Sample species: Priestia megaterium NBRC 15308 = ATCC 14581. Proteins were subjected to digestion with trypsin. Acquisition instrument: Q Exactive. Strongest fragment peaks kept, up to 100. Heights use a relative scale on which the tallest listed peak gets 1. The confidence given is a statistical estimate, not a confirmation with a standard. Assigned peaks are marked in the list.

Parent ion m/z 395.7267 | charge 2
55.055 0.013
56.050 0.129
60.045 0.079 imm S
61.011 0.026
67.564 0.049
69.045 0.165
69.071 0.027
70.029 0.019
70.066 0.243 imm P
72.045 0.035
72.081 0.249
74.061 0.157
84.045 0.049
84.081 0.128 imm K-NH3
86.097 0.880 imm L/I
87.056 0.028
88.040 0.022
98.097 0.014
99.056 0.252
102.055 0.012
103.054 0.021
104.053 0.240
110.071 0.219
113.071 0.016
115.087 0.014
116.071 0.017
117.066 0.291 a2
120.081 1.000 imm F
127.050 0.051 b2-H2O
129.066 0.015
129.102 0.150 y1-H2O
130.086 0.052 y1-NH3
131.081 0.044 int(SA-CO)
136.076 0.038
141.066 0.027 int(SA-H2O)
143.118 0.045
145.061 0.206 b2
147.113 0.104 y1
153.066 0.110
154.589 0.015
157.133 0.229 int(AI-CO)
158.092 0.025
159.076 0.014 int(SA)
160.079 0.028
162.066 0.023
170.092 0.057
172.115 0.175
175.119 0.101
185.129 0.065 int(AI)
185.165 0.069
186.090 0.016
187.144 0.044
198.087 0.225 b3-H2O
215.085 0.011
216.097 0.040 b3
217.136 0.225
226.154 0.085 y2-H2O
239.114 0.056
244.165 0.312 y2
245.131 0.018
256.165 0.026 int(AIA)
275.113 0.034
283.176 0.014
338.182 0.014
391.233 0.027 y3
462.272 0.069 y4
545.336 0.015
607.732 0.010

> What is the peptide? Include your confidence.
GSAIAFPK (99%)

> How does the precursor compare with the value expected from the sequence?
The theoretical value, m/z 395.7265, yields a relative error of +0.5 ppm.

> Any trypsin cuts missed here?
No, none.